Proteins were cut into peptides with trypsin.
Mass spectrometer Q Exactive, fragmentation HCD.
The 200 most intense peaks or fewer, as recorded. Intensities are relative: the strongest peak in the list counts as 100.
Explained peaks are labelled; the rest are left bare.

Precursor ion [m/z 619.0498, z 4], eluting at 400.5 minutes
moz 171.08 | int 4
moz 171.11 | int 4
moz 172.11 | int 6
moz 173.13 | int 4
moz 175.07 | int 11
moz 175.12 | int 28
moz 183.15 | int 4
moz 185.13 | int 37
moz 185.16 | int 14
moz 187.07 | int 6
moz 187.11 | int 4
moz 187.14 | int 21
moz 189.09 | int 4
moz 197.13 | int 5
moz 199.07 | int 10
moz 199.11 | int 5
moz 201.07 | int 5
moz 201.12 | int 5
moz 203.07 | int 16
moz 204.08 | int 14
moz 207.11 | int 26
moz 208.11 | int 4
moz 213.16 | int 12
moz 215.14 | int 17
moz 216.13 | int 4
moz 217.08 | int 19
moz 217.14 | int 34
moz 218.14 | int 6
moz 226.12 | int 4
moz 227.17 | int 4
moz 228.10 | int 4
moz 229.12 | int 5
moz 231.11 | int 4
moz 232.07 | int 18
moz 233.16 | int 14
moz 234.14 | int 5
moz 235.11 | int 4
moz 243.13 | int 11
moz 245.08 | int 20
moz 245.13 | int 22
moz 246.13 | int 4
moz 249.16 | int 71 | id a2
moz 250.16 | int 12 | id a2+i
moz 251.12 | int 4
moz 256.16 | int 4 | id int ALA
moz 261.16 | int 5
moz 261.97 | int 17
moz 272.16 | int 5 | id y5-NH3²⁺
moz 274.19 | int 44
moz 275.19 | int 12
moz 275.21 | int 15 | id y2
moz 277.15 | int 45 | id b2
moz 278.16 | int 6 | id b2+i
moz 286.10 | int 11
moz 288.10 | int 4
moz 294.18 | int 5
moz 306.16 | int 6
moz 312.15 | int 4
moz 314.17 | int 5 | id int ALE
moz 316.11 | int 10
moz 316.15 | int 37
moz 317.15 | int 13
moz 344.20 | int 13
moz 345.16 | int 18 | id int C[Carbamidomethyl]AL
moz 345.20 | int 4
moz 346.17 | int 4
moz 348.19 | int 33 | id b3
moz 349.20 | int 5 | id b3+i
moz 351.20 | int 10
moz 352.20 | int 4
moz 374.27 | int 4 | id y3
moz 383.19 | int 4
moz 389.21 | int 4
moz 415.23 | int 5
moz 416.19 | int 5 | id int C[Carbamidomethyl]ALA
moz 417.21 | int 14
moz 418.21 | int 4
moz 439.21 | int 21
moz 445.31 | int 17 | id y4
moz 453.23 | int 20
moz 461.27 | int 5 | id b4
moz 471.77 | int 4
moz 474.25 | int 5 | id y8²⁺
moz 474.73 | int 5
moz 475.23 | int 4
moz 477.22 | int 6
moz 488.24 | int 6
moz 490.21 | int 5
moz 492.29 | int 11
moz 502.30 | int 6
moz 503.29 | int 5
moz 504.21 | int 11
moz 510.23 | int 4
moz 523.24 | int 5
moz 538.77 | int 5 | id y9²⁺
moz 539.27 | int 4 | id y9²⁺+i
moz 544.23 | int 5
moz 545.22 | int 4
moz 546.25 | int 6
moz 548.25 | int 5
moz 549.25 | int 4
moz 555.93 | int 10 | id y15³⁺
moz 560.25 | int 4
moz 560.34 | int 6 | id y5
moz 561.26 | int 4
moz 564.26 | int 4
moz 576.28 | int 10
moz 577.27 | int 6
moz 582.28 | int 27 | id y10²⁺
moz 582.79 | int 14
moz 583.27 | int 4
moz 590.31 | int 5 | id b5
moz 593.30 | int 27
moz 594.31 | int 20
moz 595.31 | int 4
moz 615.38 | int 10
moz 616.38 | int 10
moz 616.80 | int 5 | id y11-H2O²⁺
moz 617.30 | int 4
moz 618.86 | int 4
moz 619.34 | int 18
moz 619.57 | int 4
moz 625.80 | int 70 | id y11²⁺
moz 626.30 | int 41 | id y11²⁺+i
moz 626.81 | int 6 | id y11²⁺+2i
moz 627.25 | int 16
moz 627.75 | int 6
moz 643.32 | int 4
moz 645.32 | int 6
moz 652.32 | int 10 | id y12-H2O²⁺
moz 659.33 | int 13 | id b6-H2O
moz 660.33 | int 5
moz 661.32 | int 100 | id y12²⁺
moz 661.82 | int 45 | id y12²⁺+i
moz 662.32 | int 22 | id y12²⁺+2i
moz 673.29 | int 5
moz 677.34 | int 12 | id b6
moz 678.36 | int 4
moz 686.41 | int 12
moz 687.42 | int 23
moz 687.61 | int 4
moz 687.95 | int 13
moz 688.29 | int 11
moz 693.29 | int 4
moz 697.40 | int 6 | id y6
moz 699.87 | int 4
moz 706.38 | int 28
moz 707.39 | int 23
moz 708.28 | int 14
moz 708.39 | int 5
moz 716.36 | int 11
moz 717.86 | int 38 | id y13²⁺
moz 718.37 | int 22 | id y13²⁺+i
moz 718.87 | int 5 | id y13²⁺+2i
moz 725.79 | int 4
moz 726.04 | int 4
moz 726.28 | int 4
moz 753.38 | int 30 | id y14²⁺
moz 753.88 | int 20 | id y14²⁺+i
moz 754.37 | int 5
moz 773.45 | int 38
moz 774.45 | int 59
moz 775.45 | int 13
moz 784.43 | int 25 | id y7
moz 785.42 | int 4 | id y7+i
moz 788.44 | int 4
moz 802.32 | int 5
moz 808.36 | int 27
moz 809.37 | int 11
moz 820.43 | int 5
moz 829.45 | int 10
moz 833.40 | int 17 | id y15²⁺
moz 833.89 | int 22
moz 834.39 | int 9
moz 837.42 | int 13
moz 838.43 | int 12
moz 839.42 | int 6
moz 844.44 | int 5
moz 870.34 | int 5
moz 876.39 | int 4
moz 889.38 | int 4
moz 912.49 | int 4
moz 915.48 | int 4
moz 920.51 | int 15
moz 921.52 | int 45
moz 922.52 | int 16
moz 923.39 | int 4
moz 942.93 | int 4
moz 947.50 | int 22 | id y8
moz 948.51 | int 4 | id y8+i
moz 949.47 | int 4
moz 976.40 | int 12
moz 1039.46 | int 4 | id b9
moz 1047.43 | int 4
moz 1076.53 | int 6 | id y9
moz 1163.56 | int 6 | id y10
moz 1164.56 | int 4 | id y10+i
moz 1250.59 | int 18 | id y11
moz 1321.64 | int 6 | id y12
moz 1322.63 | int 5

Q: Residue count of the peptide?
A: Length: 22 residues.

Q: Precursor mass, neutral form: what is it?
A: It is 2472.170 Da, since (m/z − 1.00728) × 4 gives that value.

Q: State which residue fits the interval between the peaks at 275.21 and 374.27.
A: Observed 99.06, residue mass 99.07, matched to valine (V).

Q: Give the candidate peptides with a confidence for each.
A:
  YLALESMC[Carbamidomethyl]ALASSEYSHDAVKK | 0.99

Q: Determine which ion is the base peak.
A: m/z 661.32 is assigned as y12²⁺, that is, the last 12 residues (ASSEYSHDAVKK), charge 2+.

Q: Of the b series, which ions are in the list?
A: b2, b3, b4, b5, b6 and b9.

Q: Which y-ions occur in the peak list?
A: y2, y3, y4, y5, y6, y7, y8, y9, y10, y11, y12, y13, y14 and y15.